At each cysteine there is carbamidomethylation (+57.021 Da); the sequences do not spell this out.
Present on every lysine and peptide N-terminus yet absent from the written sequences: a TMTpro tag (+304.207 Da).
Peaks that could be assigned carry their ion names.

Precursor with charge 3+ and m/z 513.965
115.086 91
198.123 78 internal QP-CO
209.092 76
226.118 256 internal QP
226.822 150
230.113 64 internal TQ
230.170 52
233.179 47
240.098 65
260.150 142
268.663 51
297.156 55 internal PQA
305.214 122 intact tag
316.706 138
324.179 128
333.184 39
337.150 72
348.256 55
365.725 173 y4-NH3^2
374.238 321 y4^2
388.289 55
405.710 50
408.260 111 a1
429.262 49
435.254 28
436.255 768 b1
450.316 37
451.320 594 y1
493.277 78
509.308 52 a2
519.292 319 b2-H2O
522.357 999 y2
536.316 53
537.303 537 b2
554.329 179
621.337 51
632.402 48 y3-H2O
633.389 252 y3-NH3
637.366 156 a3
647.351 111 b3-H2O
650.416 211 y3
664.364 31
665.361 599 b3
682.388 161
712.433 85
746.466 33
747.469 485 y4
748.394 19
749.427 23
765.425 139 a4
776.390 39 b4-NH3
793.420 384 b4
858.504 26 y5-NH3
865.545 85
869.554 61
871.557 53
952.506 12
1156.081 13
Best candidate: MTQQPQAK
How sure: high
Modified residues: only the fixed ones
Calculated monoisotopic mass: 1538.8736 Da
Share of listed intensity explained: 75%
Backbone bonds with an ion: 7 of 7
Residues the ladder does not order: none

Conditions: The protein sample was treated with trypsin for digestion. The measurements were made on Orbitrap Fusion Lumos.